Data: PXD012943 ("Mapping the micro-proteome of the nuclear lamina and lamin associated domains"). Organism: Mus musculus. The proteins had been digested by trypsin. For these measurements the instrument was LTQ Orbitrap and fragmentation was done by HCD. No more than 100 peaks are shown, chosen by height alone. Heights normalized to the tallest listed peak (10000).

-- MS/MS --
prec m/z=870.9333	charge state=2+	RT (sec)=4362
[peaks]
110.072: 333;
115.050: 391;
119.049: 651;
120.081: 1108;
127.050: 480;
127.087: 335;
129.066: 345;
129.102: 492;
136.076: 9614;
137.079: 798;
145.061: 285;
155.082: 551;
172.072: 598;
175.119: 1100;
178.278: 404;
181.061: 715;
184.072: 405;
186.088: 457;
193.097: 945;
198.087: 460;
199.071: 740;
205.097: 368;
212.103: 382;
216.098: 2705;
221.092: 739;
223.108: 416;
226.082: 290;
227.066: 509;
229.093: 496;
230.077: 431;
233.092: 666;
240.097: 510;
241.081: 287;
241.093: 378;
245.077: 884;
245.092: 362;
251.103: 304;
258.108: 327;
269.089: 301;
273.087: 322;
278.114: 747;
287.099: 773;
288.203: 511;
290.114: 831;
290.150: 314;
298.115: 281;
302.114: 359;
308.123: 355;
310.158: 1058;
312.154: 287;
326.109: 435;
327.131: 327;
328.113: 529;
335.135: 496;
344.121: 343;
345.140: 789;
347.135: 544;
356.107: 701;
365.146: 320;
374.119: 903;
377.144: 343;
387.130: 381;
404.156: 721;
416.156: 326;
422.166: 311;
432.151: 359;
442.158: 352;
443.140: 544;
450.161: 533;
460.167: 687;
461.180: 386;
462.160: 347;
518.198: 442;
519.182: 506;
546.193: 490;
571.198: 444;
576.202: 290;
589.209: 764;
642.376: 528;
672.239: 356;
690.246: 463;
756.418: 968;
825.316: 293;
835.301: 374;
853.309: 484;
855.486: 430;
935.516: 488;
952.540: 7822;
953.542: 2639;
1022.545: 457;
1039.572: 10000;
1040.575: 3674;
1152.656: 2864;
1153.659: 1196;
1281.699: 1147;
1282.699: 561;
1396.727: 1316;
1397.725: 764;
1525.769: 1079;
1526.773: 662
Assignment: SQEDEISPVNK(bio)IR - high
Chemical formula: C73H121N21O26S | Precursor error: +0.5 ppm | Intensity explained: 56% | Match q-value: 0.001 | Protein: Telomere-associated protein RIF1 (Rif1, Q6PR54) | Location: 2138-2150 | Taxon: Mus musculus | Observed mass: 1739.852 Da | Order not fixed by the main ion series: S1-Q2
Fragment matches:
- 175.119: y1
- 198.087: b2-H2O
- 199.071: b2-NH3
- 216.098: b2
- 227.066: int. ED-H2O
- 240.097: int. QE-H2O
- 245.077: int. ED
- 258.108: int. QE
- 288.203: y2
- 327.131: b3-H2O
- 328.113: b3-NH3
- 345.140: b3
- 356.107: int. EDE-H2O
- 374.119: int. EDE
- 442.158: b4-H2O
- 443.140: b4-NH3
- 460.167: b4
- 571.198: b5-H2O
- 589.209: b5
- 642.376: y3
- 756.418: y4
- 855.486: y5
- 935.516: y6-NH3
- 952.540: y6
- 953.542: y6 isotope
- 1022.545: y7-NH3
- 1039.572: y7
- 1040.575: y7 isotope
- 1152.656: y8
- 1153.659: y8 isotope
- 1281.699: y9
- 1282.699: y9 isotope
- 1396.727: y10
- 1397.725: y10 isotope
- 1525.769: y11
- 1526.773: y11 isotope